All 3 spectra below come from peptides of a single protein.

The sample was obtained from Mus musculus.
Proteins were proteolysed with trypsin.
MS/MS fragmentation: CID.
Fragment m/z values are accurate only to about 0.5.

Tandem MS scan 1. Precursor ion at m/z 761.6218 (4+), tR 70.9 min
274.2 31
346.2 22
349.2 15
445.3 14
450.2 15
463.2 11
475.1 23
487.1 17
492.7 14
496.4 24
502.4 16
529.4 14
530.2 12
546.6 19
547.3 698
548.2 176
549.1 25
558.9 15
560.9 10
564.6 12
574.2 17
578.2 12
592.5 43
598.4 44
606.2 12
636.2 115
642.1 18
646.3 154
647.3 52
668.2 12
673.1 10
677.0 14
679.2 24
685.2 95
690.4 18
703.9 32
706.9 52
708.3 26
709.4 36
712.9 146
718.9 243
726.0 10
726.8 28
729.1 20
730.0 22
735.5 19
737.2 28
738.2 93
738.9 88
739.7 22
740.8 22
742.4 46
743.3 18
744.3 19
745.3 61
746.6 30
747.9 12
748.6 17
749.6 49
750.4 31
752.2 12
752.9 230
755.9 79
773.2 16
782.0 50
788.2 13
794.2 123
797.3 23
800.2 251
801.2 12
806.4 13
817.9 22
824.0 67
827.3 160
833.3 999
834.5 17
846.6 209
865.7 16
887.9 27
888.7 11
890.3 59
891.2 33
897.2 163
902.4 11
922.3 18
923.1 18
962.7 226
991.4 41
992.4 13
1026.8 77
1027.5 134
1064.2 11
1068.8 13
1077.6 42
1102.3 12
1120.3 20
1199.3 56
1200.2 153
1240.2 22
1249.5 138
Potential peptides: {"[TMT6plex]-LAETEETDK[TMT6plex]SETMETEDVPTSSR": "near certain"}
Assigned peaks:
- y5, 547.3
- y5^2+, 274.2
- y6, 646.3
- y8, 890.3
- y9, 991.4
- b9^2+, 738.2
- b10^2+, 782.0
- b11^2+, 846.6
- b12^2+, 897.2
- b13^2+, 962.7
- b15^2+, 1077.6
- b18^2+, 1249.5
- b18^3+, 833.3
- y5 iso1, 548.2
- y6 iso1, 647.3
- y8 iso1, 891.2
- y9 iso1, 992.4

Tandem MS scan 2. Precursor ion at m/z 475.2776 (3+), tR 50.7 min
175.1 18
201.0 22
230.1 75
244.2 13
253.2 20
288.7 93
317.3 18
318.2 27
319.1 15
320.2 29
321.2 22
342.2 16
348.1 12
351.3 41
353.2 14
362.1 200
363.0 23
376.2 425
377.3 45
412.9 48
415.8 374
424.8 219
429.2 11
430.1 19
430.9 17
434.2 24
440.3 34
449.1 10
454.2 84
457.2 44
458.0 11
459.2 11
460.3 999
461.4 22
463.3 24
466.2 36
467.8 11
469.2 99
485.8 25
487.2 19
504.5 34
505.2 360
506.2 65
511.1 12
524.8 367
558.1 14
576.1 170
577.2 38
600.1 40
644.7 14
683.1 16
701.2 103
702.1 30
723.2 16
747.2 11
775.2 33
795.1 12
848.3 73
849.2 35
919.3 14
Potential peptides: {"[TMT6plex]-AGEITFAEK[TMT6plex]": "near certain"}
Assigned peaks:
- y1, 376.2
- y2, 505.2
- y3, 576.1
- y3^2+, 288.7
- y4^2+, 362.1
- y5^2+, 412.9
- b4, 600.1
- b5, 701.2
- b5^2+, 351.3
- b6, 848.3
- b6^2+, 424.8
- b7^2+, 460.3
- b8^2+, 524.8
- b6-H2O^2+, 415.8
- y1 iso1, 377.3
- y2 iso1, 506.2
- y3 iso1, 577.2
- b5 iso1, 702.1
- b6 iso1, 849.2

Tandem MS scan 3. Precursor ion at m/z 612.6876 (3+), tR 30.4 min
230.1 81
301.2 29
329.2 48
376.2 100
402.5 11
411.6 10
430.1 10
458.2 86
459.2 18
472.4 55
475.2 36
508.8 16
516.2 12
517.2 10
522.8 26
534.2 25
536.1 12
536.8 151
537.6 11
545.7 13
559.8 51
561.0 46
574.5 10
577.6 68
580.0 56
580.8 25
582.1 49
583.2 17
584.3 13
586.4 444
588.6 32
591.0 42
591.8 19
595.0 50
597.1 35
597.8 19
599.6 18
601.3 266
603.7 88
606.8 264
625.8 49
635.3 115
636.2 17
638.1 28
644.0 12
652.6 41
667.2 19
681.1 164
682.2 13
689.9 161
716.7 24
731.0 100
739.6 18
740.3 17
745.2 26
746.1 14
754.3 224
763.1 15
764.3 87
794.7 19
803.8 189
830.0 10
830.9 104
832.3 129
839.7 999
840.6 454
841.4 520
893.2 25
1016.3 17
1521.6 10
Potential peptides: {"[TMT6plex]-VEQK[TMT6plex]EEC[Carbamidomethyl]VK[TMT6plex]": "near certain"}
Assigned peaks:
- y1, 376.2
- y2, 475.2
- y3, 635.3
- y4, 764.3
- y6^2+, 625.8
- y7^2+, 689.9
- y8^2+, 754.3
- b1, 329.2
- b2, 458.2
- b3, 586.4
- b4^2+, 472.4
- b5^2+, 536.8
- b6^2+, 601.3
- b8^2+, 731.0
- a1, 301.2
- y7-H2O^2+ or b7^2+, 681.1
- prec-H2O^3+, 606.8
- b2 iso1, 459.2
- y3 iso1, 636.2

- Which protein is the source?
  Transferrin receptor protein 1 (Tfrc, Q62351).

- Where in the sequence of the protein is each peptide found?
  VEQKEECVK (92-100), LAETEETDKSETMETEDVPTSSR (101-123), AGEITFAEK (261-269).

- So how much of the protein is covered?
  Covered: 41 of 763 residues = 5%.